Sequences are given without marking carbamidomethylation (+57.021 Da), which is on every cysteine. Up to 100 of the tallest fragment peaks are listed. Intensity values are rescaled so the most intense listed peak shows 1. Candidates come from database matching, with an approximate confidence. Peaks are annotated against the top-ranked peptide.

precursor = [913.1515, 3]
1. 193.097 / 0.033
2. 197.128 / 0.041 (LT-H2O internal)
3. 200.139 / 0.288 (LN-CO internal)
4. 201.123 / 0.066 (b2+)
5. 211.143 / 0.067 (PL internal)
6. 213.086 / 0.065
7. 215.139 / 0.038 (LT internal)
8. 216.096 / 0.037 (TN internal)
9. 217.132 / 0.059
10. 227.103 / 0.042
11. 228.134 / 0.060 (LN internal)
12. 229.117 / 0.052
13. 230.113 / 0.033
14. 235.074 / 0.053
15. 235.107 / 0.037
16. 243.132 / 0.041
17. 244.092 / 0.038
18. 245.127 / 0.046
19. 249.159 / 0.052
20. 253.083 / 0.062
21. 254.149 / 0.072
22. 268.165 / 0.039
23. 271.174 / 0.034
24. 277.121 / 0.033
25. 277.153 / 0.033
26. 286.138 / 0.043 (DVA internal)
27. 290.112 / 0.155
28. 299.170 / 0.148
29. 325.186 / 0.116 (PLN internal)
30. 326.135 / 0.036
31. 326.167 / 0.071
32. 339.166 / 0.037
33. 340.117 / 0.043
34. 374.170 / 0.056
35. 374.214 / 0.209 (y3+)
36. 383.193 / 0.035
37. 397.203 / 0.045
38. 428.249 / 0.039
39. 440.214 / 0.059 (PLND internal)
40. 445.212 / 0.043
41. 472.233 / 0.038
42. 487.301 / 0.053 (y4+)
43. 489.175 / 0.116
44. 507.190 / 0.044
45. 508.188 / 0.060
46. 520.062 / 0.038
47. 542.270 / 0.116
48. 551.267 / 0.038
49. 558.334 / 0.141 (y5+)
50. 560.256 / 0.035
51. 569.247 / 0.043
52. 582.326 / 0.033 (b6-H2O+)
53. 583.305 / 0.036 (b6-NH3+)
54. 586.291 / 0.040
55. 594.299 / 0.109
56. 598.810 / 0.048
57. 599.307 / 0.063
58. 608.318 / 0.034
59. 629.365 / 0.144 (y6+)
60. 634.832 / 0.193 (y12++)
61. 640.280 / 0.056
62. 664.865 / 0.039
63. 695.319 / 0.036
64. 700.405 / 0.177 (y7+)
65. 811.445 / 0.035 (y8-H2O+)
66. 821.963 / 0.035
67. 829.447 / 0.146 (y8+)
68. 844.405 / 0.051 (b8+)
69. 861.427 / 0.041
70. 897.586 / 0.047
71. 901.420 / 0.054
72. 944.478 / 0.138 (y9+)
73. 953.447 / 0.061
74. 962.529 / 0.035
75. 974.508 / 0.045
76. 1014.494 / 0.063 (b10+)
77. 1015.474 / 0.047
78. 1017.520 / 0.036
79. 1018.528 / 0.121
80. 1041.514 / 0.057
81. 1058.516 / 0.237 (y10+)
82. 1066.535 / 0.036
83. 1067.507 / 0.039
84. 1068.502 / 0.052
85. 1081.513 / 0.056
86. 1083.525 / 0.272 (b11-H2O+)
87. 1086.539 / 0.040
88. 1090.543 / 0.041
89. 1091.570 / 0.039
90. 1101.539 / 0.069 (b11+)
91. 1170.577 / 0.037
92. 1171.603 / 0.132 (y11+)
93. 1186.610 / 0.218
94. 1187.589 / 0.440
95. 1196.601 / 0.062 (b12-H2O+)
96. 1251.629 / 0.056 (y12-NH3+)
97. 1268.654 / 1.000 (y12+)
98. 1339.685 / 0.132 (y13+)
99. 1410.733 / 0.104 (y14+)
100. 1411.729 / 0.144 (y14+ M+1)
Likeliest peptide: LSLTNAEDVASLLAAPLNDEAAAIAQR [0.99]
Modified residues: none; Explained intensity: 52%; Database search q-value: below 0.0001; Protein: NAD-dependent epimerase/dehydratase domain-containing protein (PTTT1_LOCUS5212, A0A8J9S034); Residues: 244-270; Measured neutral mass: 2736.433 Da; Residues the ladder does not order: L1-S2, L3-D8, V9-A10, A25-R27

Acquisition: The sample comes from Phaeodactylum tricornutum. Sample details: material: cells. Protease: trypsin. The experiment used Q Exactive Plus as its mass spectrometer.